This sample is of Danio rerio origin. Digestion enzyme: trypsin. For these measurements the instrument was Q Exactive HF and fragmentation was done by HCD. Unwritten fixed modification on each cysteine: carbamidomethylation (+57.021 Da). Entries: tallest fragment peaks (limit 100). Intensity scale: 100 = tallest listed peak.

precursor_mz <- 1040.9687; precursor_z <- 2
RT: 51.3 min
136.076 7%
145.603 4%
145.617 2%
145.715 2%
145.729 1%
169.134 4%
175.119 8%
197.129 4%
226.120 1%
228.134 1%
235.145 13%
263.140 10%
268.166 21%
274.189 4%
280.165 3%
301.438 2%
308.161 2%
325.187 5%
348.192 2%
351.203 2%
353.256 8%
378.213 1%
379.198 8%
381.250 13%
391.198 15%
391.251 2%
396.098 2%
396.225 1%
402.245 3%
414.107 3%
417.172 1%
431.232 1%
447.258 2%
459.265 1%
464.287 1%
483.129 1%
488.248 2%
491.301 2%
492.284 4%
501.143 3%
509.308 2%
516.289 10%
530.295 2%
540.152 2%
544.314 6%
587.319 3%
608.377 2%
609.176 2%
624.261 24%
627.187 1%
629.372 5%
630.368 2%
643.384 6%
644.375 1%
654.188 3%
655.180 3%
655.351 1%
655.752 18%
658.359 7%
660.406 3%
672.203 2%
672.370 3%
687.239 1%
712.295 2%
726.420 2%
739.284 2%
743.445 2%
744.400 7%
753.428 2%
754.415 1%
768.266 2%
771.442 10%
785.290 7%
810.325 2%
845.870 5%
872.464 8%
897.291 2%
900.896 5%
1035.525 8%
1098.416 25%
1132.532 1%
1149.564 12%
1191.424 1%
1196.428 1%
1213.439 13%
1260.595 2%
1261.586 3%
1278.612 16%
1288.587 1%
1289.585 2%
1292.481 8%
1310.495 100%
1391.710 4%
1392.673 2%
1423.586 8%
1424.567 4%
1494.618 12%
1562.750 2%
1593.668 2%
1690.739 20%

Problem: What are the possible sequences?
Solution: YVQPVALPN[Deamidated]GCAADGTMCR
Reliability: 0.99
Runners-up: -

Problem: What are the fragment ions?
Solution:
136.076 imm(Y)
169.134 internal-PV-CO
175.119 y1
197.129 internal-PV
226.120 internal-QP
228.134 internal-VQ
235.145 a2
263.140 b2
268.166 internal-PVA
325.187 internal-VQP
381.250 internal-PVAL
391.198 b3
396.225 internal-QPVA
488.248 b4
587.319 b5
624.261 y5
655.752 y12^2
658.359 b6
712.295 y13^2
739.284 y6
743.445 a7
753.428 b7-H2O
754.415 b7-NH3
771.442 b7
810.325 y7
845.870 y16^2
900.896 y17-H2O^2
1098.416 y10
1213.439 y11
1292.481 y12-H2O
1310.495 y12
1423.586 y13
1494.618 y14
1690.739 y16

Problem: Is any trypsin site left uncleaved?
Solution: No site was missed.